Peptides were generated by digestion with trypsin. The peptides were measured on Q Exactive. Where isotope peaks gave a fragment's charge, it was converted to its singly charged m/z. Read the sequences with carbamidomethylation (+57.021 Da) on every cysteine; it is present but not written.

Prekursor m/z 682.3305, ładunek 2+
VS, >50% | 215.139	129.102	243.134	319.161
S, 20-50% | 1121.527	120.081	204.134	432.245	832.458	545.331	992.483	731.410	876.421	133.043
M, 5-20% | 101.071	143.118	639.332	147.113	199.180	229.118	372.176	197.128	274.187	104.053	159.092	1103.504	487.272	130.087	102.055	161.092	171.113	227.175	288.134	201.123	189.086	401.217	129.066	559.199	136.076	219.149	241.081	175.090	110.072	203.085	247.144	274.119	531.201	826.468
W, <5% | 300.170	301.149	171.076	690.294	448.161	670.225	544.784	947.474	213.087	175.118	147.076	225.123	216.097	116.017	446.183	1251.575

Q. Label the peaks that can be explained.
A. 147.113 (y1 +K); 204.134 (y2 +G); 319.161 (y3 +D); 432.245 (y4 +I); 545.331 (y5 +L); 731.410 (y6 +W); 832.458 (y7 +T); 992.483 (y8 +C); 1121.527 (y9 +E); 243.134 (b2 +LE); 372.176 (b3 +E); 129.102 (y1-H2O); 130.087 (y1-NH3); 301.149 (y3-H2O); 225.123 (b2-H2O); 215.139 (a2); 199.180 (int. LI-CO); 201.123 (int. ID-CO); 227.175 (int. LI); 229.118 (int. ID); 288.134 (int. TW); 300.170 (int. WL); 401.217 (int. TWL); 448.161 (int. CTW); 102.055 (E immonium); 133.043 (C(cam) immonium); 159.092 (W immonium)

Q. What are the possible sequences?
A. LEECTWLIDGK
ID confidence: confident, 99%

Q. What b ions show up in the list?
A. b2 and b3.

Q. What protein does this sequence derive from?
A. Nuclear migration protein nudC (NEMVEDRAFT_v1g161193, A7RPB6), residues 213 to 223.

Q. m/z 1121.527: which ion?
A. Ion: y9. m/z: 1121.527. Corresponds to the last 9 residues (ECTWLIDGK), charge 1+.